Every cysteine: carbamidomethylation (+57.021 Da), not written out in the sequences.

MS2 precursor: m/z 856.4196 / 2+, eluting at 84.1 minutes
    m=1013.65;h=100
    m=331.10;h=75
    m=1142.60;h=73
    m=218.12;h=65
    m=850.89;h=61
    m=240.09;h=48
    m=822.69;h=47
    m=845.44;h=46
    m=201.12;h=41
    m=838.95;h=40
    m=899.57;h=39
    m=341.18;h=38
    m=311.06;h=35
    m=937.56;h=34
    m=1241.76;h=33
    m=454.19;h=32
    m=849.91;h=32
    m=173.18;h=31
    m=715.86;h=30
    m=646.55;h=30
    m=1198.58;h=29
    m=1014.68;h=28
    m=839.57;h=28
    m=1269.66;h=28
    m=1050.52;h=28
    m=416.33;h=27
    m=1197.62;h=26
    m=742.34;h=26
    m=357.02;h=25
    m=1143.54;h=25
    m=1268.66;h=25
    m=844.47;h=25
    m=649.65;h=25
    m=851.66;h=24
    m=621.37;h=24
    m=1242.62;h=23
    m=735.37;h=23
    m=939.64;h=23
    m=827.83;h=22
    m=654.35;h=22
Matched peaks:
649.65: y5
937.56: y7
1050.52: y8
1197.62: y9
1268.66: y10
827.83: y13 2+
218.12: b2
331.10: b3
416.33: a4 or y3-H2O
Candidate sequences:
#1 GCLIAFLCQSQTWK, almost certain
Formula: C76H118N20O21S2
Theoretical neutral mass: 1710.8222 Da
Bond coverage: 8 of 13
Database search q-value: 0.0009
Measured neutral mass: 1710.825 Da
Order not shown by the fragments: C8-Q9, S10-K14

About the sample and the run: Sample source (organism): Methylorubrum extorquens PA1. The study examines how rare-earth elements such as La3+ regulate methanol dehydrogenases and other proteins in the phyllosphere bacterium Methylobacterium extorquens PA1. Proteomes of bacteria recovered from Arabidopsis thaliana leaves (in planta) were compared with those of bacteria grown on plates, and La3+-regulated proteins were identified in defined media. Conditions of this sample: strain: PA1; material: bacterial cells; setting: in planta (Arabidopsis thaliana phyllosphere). The proteins were cleaved with trypsin. Acquisition: HCD on Orbitrap Fusion. Fragment masses are of low resolution, good to about 0.5 m/z.